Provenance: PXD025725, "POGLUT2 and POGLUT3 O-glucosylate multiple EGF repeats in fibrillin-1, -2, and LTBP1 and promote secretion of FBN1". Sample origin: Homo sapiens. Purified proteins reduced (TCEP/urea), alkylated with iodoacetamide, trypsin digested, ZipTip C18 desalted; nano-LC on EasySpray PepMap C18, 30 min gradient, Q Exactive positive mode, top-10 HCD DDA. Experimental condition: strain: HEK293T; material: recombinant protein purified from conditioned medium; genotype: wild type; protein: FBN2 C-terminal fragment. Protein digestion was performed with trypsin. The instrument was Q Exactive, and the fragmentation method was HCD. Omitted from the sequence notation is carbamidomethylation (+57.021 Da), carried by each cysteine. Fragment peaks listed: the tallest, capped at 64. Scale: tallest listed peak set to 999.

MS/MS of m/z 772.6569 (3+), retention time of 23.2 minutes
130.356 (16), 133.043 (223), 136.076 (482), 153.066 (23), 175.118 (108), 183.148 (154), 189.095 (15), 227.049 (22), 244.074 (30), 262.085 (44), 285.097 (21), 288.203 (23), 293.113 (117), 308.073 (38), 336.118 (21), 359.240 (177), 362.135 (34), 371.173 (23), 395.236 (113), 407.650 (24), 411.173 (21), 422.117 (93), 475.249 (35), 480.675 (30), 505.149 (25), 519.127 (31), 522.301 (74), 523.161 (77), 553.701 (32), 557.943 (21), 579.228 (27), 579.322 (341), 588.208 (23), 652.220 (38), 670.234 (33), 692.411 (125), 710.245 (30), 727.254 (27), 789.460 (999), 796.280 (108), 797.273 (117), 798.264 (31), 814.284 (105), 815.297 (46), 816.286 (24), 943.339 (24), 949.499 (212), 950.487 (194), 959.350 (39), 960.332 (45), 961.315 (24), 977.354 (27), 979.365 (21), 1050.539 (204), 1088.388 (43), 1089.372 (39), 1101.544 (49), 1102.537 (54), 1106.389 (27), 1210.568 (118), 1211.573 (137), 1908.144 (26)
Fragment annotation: y1+ +R at 175.118, y2+ +L at 288.203, y3+ +A at 359.240, y4+ +Y at 522.301, y5+ +G at 579.322, y6+ +I at 692.411, y7+ +P at 789.460, y7++ at 395.236, y8+ +C at 949.499, y8++ at 475.249, y9+ +T at 1050.539, y10+ +C at 1210.568, b2+ +CM[Oxidation] at 308.073, b3+ +N at 422.117, b4+ +T at 523.161, b5+ +F at 670.234, b6+ +G at 727.254, b7+ +S at 814.284, b8+ +Y at 977.354, b9+ +E at 1106.389, b2-CH4SO+ at 244.074, b4-H2O+ at 505.149, b5-H2O+ at 652.220, b7-H2O+ at 796.280, b8-H2O+ at 959.350, b8-NH3+ at 960.332, b9-H2O+ at 1088.388, b9-NH3+ at 1089.372, a1+ at 133.043, M[Oxidation]N internal at 262.085, YE internal at 293.113, CPI internal at 371.173, imm Y at 136.076, y10+ 13C at 1211.573
Proposed peptide: CM[Oxidation]NTFGSYECTCPIGYALR [confident, 99%]
Theoretical neutral mass: 2314.9479 Da
Matched intensity: 79%
Bonds covered: 17 of 18
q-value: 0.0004
Protein match: Fibrillin-2 (FBN2, P35556)
Organism: Homo sapiens
Order not shown by the fragments: C1-M2